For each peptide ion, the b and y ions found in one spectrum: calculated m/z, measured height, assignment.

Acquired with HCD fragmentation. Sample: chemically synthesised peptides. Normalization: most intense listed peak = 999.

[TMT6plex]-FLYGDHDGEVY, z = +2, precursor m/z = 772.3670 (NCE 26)
(281.15, 10) <y2>
(481.75, 30) <b6^2>
(490.32, 10) <b2>
(539.26, 140) <b7^2>
(567.77, 100) <b8^2>
(632.30, 999) <b9^2>
(653.39, 20) <b3>
(681.83, 529) <b10^2>
(719.30, 20) <y6>
(825.43, 80) <b5>
(962.49, 40) <b6>
(1077.52, 10) <b7>
(1263.58, 10) <b9>

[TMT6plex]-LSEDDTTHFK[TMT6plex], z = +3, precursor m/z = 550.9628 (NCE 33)
(330.71, 729) <y3^2>
(343.25, 50) <b1>
(376.28, 430) <y1>
(381.23, 130) <y4^2>
(430.29, 30) <b2>
(431.75, 170) <y5^2>
(489.27, 120) <y6^2>
(523.34, 999) <y2>
(546.78, 40) <y7^2>
(559.33, 70) <b3>
(564.77, 150) <b8^2>
(611.30, 10) <y8^2>
(638.31, 40) <b9^2>
(654.82, 60) <y9^2>
(660.40, 240) <y3>
(674.36, 170) <b4>
(761.45, 40) <y4>
(789.38, 320) <b5>
(890.43, 130) <b6>
(991.48, 230) <b7>

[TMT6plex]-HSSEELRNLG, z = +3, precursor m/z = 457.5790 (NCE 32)
(184.12, 360) <b1^2>
(227.63, 190) <b2^2>
(271.15, 160) <b3^2>
(335.67, 140) <b4^2>
(367.23, 839) <b1>
(400.19, 120) <b5^2>
(454.26, 280) <b2>
(459.27, 400) <y4>
(534.79, 270) <b7^2>
(541.29, 370) <b3>
(572.35, 789) <y5>
(591.81, 979) <b8^2>
(670.34, 240) <b4>
(701.39, 999) <y6>
(799.38, 230) <b5>
(830.44, 579) <y7>
(917.47, 290) <y8>

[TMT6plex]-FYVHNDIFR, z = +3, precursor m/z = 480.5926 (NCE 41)
(175.12, 619) <y1>
(322.19, 100) <y2>
(377.24, 899) <b1>
(388.72, 30) <b4^2>
(401.20, 60) <y6^2>
(435.27, 320) <y3>
(503.25, 80) <b6^2>
(540.30, 999) <b2>
(550.30, 140) <y4>
(639.37, 350) <b3>
(664.34, 320) <y5>
(801.40, 110) <y6>
(900.47, 20) <y7>